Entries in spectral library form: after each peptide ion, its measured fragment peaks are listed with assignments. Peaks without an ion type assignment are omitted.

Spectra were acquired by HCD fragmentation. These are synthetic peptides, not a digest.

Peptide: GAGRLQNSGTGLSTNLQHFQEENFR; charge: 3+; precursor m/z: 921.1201
110.072/0.16 [H immonium],175.118/0.12 [y1],436.234/0.11 [y3],553.755/0.46 [y8²⁺],565.277/0.12 [y4],609.278/0.10 [y9-NH3²⁺],694.317/0.15 [y5],764.403/0.13 [b16²⁺],822.373/0.37 [y6],825.400/0.11 [y13²⁺]
896.957/0.25 [b18²⁺],915.129/0.31 [p-H2O³⁺],915.449/1.00 [p-NH3³⁺],969.443/0.63 [y7],999.498/0.14 [b11],1034.526/0.10 [b20²⁺],1106.501/0.64 [y8],1112.592/0.21 [b12],1163.580/0.08 [b22²⁺],1199.620/0.09 [b13]
1234.571/0.28 [y9],1300.670/0.08 [b14],1347.661/0.09 [y10],1414.721/0.10 [b15],1655.840/0.15 [b17]
Reliability: high, 99%